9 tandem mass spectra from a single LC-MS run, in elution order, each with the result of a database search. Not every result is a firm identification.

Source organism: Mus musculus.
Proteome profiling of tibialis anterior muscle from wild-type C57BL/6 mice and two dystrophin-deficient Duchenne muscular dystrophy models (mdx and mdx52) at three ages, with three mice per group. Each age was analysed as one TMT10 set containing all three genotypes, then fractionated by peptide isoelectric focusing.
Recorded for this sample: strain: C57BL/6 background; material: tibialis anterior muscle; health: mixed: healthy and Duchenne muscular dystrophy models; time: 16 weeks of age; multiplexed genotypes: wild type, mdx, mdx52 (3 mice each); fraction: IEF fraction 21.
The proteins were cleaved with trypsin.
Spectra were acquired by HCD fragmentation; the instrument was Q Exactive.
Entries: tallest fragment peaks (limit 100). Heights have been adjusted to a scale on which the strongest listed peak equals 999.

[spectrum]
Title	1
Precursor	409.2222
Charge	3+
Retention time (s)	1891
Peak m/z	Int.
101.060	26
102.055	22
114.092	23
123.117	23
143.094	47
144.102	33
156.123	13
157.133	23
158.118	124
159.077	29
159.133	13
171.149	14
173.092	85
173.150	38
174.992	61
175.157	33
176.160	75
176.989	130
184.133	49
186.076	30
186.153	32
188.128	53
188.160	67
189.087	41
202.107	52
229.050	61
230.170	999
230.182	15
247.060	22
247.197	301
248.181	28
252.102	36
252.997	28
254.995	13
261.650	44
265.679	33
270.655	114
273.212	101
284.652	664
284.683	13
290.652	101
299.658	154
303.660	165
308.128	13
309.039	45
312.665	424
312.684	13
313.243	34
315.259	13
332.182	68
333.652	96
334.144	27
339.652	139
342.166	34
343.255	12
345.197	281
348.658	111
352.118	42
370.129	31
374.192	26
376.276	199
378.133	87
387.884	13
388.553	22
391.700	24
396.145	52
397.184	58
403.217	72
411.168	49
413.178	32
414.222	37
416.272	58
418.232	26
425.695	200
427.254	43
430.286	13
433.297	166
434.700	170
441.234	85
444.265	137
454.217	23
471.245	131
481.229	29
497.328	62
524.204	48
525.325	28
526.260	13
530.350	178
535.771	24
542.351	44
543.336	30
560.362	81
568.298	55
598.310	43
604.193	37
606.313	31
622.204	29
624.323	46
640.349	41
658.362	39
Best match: [+229.1629]-DVVDPGK[+229.1629] plus a calcium ion in place of two protons (+37.947 Da), site not determined
Reliability: probable
Could also be: none close
Annotation: y1 376.28, y2 433.30, y3 530.35, y3++ 265.68, y4++ 342.17, y5++ 391.70, y6++ 441.23, b1 345.20, b2 444.27, b3 543.34, y4-NH3++ 333.65, b3-H2O 525.33, a2 416.27, parent-H2O+++ 403.22, intact tag 230.17

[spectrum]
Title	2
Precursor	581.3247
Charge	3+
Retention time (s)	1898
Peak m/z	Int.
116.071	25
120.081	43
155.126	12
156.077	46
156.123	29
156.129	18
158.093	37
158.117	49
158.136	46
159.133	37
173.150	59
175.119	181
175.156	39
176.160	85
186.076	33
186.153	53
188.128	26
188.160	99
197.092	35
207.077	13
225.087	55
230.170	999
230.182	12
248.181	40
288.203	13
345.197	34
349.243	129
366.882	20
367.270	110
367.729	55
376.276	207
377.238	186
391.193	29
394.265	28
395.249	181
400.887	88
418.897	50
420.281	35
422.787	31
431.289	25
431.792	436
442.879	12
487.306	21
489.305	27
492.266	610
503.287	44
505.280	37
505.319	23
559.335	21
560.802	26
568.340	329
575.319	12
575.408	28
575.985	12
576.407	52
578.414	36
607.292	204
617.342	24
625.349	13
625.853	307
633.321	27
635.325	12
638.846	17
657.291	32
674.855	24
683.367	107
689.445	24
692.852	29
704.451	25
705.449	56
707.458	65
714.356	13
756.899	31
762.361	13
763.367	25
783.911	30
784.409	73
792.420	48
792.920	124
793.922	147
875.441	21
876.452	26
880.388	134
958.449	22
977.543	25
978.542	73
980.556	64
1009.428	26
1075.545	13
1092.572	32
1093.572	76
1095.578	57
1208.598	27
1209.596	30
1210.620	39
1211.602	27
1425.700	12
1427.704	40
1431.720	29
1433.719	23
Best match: [+229.1629]-FN[+0.9840]DGTDEK[+229.1629]K[+229.1629]
Reliability: secure
Could also be: none close
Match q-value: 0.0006
Order not fixed by the main ion series: G4-T5
Annotation: y1 376.28, y2++ 367.27, y3++ 431.79, y4++ 489.31, y6++ 568.34, y7++ 625.85, y8++ 683.37, b1 377.24, b2 492.27, b3 607.29, b6 880.39, b7 1009.43, y3-H2O++ 422.79, y6-H2O++ 559.34, y7-NH3++ 617.34, a1 349.24, parent-H2O+++ 575.32, internal EK[+229.1629] 487.31, immonium F 120.08, intact tag 230.17

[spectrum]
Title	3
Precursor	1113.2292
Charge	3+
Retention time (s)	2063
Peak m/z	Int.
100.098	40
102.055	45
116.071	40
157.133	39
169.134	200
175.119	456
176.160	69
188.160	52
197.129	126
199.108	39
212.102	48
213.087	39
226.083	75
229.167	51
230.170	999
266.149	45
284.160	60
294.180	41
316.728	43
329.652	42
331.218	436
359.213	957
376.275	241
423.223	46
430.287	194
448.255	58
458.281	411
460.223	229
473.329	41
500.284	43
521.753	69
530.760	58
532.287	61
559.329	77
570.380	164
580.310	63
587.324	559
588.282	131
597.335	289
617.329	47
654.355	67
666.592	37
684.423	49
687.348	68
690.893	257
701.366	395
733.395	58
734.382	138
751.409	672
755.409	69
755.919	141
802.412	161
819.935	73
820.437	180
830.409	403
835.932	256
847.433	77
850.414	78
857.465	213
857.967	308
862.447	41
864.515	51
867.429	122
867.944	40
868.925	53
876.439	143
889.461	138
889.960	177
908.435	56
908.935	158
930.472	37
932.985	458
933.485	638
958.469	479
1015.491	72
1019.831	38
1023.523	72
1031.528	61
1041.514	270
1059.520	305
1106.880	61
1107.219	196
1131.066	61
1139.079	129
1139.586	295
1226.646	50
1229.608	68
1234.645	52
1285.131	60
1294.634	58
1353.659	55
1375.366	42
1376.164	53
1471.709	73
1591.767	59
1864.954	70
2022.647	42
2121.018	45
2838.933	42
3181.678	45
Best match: [+229.1629]-EVENEQTPVSEPEEEK[+229.1629]GSQPGPPVER picked at isotope +2
Reliability: secure
Could also be: none close
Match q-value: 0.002
Order not fixed by the main ion series: P8-E11, P12-E13, G17-Q19, P23-E25
Annotation: y1 175.12, y4 500.28, y5 597.34, y6 654.36, y7 751.41, y10 1023.52, y11++ 690.89, y12++ 755.41, y13++ 819.94, y15 1864.95, y15++ 932.99, y19++ 1139.08, b1 359.21, b2 458.28, b3 587.32, b4 701.37, b5 830.41, b6 958.47, b7 1059.52, b11 1471.71, y5-NH3 580.31, y7-H2O 733.40, y7-NH3 734.38, y8-NH3 862.45, b7-H2O 1041.51, a1 331.22, a2 430.29, a3 559.33, a5 802.41, a6 930.47, parent-NH3+++ 1106.88, internal PV-CO 169.13, internal PV 197.13, internal TP 199.11, internal PVS-H2O 266.15, internal PVS 284.16, internal PPV 294.18, internal PPVE 423.22, internal PGPPV 448.26, immonium E 102.06, intact tag 230.17, y13++ isotope 820.44, y15++ isotope 933.49, parent-NH3+++ isotope 1107.22, y19++ isotope 1139.59

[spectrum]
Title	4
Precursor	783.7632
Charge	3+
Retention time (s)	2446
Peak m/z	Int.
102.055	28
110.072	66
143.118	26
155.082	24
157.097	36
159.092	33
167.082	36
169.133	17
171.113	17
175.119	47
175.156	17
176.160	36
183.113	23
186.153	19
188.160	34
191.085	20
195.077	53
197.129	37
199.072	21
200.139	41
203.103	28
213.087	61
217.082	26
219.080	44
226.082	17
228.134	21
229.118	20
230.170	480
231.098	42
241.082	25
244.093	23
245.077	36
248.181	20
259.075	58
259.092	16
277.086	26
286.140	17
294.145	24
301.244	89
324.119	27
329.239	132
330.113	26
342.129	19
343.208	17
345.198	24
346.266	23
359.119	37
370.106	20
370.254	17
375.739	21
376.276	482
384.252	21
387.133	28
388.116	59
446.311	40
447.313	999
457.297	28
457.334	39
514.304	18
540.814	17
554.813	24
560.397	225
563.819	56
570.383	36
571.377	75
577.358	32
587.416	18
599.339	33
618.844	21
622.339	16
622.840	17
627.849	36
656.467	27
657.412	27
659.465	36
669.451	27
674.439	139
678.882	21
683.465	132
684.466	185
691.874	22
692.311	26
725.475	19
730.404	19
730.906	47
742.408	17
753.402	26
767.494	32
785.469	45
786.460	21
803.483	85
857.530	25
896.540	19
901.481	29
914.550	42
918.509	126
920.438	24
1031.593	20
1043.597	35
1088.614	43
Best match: VK[+229.1629]NLTEEM[+15.9949]AGLDENIAK[+229.1629]
Reliability: secure
Could also be: none close
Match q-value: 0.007
Order not fixed by the main ion series: V1-K2, T5-E6, M8-A9
Annotation: y1 376.28, y2 447.31, y3 560.40, y4 674.44, y5 803.48, y6 918.51, y7 1031.59, y8 1088.61, b2 457.33, b3 571.38, b4 684.47, b6 914.55, b7 1043.60, y4-NH3 657.41, y5-H2O 785.47, y5-NH3 786.46, y6-NH3 901.48, b5-H2O 767.49, b5-H2O++ 384.25, b6-H2O 896.54, a4 656.47, internal GL-CO 143.12, internal GL 171.11, internal M[+15.9949]A-CO 191.09, internal NL-CO 200.14, internal TE-CO 203.10, internal TE-H2O 213.09, internal DE-CO 217.08, internal M[+15.9949]A 219.08, internal EN-H2O 226.08, internal NL 228.13, internal LD 229.12, internal TE 231.10, internal EE-H2O 241.08, internal EN 244.09, internal DE 245.08, internal EM[+15.9949]-H2O 259.08, internal EE 259.09, internal EM[+15.9949] 277.09, internal GLD 286.14, internal DEN 359.12, immonium E 102.06, intact tag 230.17

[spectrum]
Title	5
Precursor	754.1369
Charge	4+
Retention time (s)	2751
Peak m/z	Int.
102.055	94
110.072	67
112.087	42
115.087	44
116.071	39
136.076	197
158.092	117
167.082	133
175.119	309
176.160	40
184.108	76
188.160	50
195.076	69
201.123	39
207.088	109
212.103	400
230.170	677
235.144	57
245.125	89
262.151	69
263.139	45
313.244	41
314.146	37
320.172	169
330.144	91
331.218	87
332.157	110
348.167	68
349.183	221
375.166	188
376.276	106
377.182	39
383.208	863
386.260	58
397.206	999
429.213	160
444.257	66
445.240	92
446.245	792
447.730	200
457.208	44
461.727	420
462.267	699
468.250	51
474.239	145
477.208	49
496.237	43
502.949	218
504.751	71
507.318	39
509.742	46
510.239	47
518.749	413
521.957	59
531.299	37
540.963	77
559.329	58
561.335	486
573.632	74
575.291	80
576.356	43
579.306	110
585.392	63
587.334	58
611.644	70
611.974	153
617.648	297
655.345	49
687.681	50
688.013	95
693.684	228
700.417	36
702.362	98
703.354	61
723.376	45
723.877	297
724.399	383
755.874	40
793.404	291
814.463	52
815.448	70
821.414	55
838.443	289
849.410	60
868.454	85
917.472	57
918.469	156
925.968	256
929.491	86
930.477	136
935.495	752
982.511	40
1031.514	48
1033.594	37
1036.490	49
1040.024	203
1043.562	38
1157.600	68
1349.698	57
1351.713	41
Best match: [+229.1629]-TDLN[-17.0265]HENLK[+229.1629]GGDDLDPNYVLSSR
Reliability: favoured
Could also be: none close
Annotation: y1 175.12, y2 262.15, y3 349.18, y4 462.27, y5 561.34, y6 724.40, y7 838.44, y8 935.50, y8++ 468.25, b1 331.22, b2 446.25, b3 559.33, b5 793.40, b5++ 397.21, b6++ 461.73, b7 1036.49, b7++ 518.75, b8++ 575.29, b9+++ 502.95, b10+++ 521.96, b11+++ 540.96, b12++ 868.45, b12+++ 579.31, b13++ 925.97, b13+++ 617.65, b14++ 982.51, b14+++ 655.35, b15++ 1040.02, b15+++ 693.68, y1-NH3 158.09, y2-NH3 245.13, y3-NH3 332.16, y4-H2O 444.26, y4-NH3 445.24, y7-NH3 821.41, y8-NH3 918.47, b7-H2O++ 509.74, b7-NH3++ 510.24, b15-NH3++ 1031.51, internal PN-CO 184.11, internal LS 201.12, internal PN 212.10, internal YV-CO 235.14, internal YV 263.14, internal LN[-17.0265]H 348.17, internal PNY 375.17, internal NYV 377.18, internal PNYV 474.24, internal LN[-17.0265]HE 477.21, internal NLK[+229.1629] 585.39, internal K[+229.1629]GGD 587.33, immonium E 102.06, immonium H 110.07, immonium R-NH3 112.09, immonium Y 136.08, intact tag 230.17

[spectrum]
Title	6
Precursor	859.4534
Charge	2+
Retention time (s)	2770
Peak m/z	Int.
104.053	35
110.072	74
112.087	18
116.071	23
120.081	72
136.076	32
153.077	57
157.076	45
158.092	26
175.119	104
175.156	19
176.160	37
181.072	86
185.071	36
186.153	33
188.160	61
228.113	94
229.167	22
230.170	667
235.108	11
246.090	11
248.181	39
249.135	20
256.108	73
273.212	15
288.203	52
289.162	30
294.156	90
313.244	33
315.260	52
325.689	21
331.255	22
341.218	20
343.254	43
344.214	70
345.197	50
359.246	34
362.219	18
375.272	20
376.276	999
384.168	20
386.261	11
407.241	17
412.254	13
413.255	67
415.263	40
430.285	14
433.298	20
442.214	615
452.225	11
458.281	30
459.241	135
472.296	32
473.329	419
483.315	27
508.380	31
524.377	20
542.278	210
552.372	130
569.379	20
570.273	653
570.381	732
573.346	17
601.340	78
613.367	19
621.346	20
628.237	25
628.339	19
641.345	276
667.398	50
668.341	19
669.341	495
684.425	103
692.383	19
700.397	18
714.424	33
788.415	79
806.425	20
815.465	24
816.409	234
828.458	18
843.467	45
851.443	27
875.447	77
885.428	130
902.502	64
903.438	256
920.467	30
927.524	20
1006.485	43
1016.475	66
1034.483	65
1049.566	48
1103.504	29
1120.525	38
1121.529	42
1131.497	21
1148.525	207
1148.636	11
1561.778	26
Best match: [+229.1629]-DD[-18.0106]QVFSMNPPK[+229.1629]
Reliability: probable
Could also be: none close
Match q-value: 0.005
Order not fixed by the main ion series: none
Annotation: y1 376.28, y2 473.33, y3 570.38, y4 684.43, y5 815.47, y6 902.50, y7 1049.57, y8 1148.64, b1 345.20, b2 442.21, b3 570.27, b4 669.34, b5 816.41, b6 903.44, b7 1034.48, b8 1148.53, y1-NH3 359.25, y3-H2O 552.37, y4-NH3 667.40, b6-H2O 885.43, b7-H2O 1016.48, b8-NH3 1131.50, a3 542.28, a4 641.35, a5 788.42, a6 875.45, a7 1006.49, a8 1120.53, internal FS 235.11, internal MN 246.09, immonium M 104.05, immonium F 120.08, intact tag 230.17, a8 isotope 1121.53

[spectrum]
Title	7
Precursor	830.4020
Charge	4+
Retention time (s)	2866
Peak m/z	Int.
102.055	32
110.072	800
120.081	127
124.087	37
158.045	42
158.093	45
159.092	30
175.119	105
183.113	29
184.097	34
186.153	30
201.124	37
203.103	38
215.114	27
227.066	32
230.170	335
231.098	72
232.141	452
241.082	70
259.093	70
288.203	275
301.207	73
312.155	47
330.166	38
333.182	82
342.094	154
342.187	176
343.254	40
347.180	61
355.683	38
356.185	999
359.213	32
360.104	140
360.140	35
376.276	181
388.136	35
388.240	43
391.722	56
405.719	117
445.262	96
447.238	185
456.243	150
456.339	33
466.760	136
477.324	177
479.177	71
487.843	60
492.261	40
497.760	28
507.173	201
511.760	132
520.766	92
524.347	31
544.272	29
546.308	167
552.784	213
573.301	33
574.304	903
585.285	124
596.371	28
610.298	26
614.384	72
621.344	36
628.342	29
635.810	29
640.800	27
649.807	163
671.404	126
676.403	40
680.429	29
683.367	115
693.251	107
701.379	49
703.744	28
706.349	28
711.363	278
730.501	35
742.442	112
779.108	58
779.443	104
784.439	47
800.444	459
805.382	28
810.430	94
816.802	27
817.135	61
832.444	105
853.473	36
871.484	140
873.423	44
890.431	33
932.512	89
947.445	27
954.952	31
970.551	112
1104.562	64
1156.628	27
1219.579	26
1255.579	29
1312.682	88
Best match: [+229.1629]-ASGEHVTEEEIESLMK[+100.0160]DGDK[+229.1629]NNDGR
Reliability: probable
Could also be: none close
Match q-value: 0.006
Order not fixed by the main ion series: E12-K16, G18-D19, K20-D23
Annotation: y1 175.12, y2 232.14, y6 932.51, y6++ 466.76, y8 1104.56, y8++ 552.78, y9 1219.58, y9++ 610.30, b1 301.21, b2 388.24, b3 445.26, b4 574.30, b5 711.36, b5++ 356.19, b6 810.43, b6++ 405.72, b7++ 456.24, b8++ 520.77, b9++ 585.29, b10++ 649.81, b11++ 706.35, y1-NH3 158.09, y2-NH3 215.11, y8-NH3++ 544.27, b5-H2O++ 347.18, b7-H2O++ 447.24, b8-H2O++ 511.76, b10-H2O++ 640.80, b13-H2O++ 805.38, a4 546.31, a5 683.37, internal VT-H2O 183.11, internal VT 201.12, internal TE-CO 203.10, internal TE 231.10, internal EE-H2O 241.08, internal EE 259.09, internal VTE-H2O 312.16, internal VTE 330.17, internal TEE 360.14, internal EEE 388.14, internal DK[+229.1629]NN 701.38, immonium E 102.06, immonium H 110.07, intact tag 230.17

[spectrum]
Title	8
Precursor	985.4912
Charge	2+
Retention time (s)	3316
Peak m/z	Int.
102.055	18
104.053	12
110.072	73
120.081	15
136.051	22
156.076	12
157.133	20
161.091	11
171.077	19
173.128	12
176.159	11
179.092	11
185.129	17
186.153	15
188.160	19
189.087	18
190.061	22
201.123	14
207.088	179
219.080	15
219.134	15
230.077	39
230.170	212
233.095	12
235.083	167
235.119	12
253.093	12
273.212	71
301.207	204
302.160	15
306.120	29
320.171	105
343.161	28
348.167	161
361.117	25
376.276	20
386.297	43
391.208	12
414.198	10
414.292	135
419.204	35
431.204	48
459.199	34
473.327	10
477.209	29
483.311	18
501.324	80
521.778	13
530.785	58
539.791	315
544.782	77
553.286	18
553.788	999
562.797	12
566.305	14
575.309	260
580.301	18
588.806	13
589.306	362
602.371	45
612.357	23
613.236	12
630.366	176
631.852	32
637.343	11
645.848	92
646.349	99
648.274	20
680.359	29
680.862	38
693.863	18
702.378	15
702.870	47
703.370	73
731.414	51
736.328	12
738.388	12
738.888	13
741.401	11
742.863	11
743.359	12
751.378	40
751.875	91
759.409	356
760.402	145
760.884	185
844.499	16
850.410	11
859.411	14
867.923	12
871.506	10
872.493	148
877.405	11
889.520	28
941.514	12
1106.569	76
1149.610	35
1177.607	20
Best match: [+229.1629]-AISEELD[-18.0106]HALNDMTSI
Reliability: probable
Could also be: none close
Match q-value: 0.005
Order not fixed by the main ion series: D7-H8, D12-T14, S15-I16
Annotation: y2 219.13, b1 301.21, b2 414.29, b3 501.32, b4 630.37, b5 759.41, b6 872.49, b8 1106.57, b8++ 553.79, b9 1177.61, b9++ 589.31, b10++ 645.85, b11++ 702.87, y2-H2O 201.12, b3-H2O 483.31, b4-H2O 612.36, b5-H2O 741.40, b8-H2O++ 544.78, b9-H2O++ 580.30, b11-H2O++ 693.86, b12-H2O++ 751.38, b12-NH3++ 751.88, a1 273.21, a2 386.30, a3 473.33, a4 602.37, a5 731.41, a6 844.50, a9 1149.61, internal AL-CO 157.13, internal TS-CO 161.09, internal TS-H2O 171.08, internal AL 185.13, internal TS 189.09, internal D[-18.0106]H-CO 207.09, internal ND 230.08, internal MT 233.10, internal D[-18.0106]H 235.08, internal D[-18.0106]HA 306.12, internal LND 343.16, internal LD[-18.0106]H 348.17, internal NDM 361.12, internal ALND 414.20, internal LD[-18.0106]HA 419.20, internal ELD[-18.0106]H 477.21, immonium E 102.06, immonium M 104.05, immonium H 110.07, intact tag 230.17, b10++ isotope 646.35, b11++ isotope 703.37

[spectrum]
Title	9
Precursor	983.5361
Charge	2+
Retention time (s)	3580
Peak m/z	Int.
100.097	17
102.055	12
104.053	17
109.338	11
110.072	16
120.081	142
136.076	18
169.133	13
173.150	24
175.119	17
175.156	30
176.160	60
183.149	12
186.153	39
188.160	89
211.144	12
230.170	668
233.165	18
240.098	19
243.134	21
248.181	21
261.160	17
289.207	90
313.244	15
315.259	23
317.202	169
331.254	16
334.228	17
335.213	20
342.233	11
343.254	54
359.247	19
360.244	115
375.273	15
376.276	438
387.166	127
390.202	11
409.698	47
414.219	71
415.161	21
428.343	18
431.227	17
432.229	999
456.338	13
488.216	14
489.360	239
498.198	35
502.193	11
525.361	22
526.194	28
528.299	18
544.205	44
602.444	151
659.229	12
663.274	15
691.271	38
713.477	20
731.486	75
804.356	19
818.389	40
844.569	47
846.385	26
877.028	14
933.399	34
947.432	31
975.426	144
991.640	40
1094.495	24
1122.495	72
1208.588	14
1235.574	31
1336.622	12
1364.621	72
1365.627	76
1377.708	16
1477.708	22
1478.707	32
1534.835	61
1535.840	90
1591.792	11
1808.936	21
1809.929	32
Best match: [+229.1629]-SDPD[-18.0106]GYEFLEILK[+229.1629]
Reliability: favoured
Could also be: none close
Annotation: y1 376.28, y2 489.36, y3 602.44, y4 731.49, y5 844.57, y6 991.64, y11 1534.84, b1 317.20, b2 432.23, b6 846.39, b7 975.43, b8 1122.50, b9 1235.57, b10 1364.62, b11 1477.71, y1-NH3 359.25, y4-H2O 713.48, b2-H2O 414.22, a1 289.21, a6 818.39, a7 947.43, a8 1094.50, a10 1336.62, internal FL-CO 233.17, internal LE 243.13, internal FL 261.16, internal EFL 390.20, internal PD[-18.0106]GY 415.16, internal PD[-18.0106]GYE 544.21, internal PD[-18.0106]GYEF 691.27, immonium E 102.06, immonium F 120.08, immonium Y 136.08, intact tag 230.17, b10 isotope 1365.63, b11 isotope 1478.71, y11 isotope 1535.84